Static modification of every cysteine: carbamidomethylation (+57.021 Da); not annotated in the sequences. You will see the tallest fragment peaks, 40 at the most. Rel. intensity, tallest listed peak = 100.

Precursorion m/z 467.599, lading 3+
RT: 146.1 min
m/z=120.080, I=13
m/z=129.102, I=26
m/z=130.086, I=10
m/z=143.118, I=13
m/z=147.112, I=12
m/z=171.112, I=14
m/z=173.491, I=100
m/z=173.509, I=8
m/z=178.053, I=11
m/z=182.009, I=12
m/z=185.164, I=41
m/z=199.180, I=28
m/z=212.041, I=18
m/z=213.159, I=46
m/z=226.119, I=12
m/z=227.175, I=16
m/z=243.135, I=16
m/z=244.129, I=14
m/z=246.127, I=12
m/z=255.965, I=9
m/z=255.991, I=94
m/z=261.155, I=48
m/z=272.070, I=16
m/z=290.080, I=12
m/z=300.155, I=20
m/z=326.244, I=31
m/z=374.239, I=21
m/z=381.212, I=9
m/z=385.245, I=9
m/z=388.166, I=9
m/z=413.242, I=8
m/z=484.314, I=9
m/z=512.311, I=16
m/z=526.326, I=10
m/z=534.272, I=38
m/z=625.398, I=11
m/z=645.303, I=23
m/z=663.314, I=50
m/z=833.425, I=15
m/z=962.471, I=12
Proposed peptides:
* LVLLEGLECINK | confident
Modified residues: only the fixed ones
Intensity explained: 62%
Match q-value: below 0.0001
Order taken from the database: L1-V2
Peak identities: 129.102 -> y1-H2O | 130.086 -> y1-NH3 | 143.118 -> int. GL-CO | 147.112 -> y1 | 171.112 -> int. GL | 185.164 -> a2 | 199.180 -> int. LL-CO | 213.159 -> b2 | 227.175 -> int. LL | 243.135 -> int. LE | 244.129 -> y2-NH3 | 261.155 -> y2 | 272.070 -> int. EC-H2O | 290.080 -> int. EC | 300.155 -> int. LEG | 326.244 -> b3 | 374.239 -> y3 | 388.166 -> int. CIN | 413.242 -> int. LLEG | 534.272 -> y4 | 625.398 -> b6 | 645.303 -> y5-H2O | 663.314 -> y5 | 833.425 -> y7 | 962.471 -> y8

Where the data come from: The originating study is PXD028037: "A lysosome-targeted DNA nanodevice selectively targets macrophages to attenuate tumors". The sample was taken from Mus musculus. The protease used was trypsin. Fragmentation: HCD; instrument: Orbitrap Fusion Lumos.